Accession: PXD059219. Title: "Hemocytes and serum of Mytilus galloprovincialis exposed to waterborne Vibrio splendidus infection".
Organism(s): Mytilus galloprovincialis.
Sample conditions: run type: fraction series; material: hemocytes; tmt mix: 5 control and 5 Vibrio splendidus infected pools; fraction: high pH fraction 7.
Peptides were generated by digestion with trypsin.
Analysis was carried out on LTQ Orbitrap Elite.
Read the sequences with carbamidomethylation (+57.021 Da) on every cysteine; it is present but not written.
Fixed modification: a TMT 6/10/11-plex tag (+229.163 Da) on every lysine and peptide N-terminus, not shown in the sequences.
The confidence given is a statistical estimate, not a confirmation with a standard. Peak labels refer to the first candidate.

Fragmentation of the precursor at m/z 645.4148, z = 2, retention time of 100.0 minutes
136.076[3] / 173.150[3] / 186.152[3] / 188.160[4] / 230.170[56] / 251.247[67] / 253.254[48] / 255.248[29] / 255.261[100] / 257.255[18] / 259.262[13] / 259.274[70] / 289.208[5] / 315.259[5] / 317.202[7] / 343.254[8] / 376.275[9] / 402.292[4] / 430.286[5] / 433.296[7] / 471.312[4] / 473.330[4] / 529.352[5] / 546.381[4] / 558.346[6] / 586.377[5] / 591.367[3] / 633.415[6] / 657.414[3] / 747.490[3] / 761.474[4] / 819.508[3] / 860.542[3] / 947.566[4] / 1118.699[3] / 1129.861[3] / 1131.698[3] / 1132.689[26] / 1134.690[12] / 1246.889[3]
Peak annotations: 376.275 y1, 433.296 y2, 546.381 y3, 633.415 y4, 819.508 y6, 947.566 y7, 343.254 b1, 471.312 b2, 558.346 b3, 657.414 b4, 529.352 y3-NH3, 315.259 a1, 230.170 cleaved tag
Suggested sequence: IQSVSLGK
Confidence: 0.90
PTMs: only the fixed ones; Formula: C52[13C]8H106N12[15N]2O16; Calculated monoisotopic mass: 1288.8120 Da; Precursor mass error: +2.3 ppm; Explained intensity: 21%; Bonds covered: 7 of 7; Protein match: Uncharacterized protein (MGAL_10B007566, A0A8B6EG08); Species: Mytilus galloprovincialis; Observed mass: 1288.815 Da; Order not fixed by the main ion series: none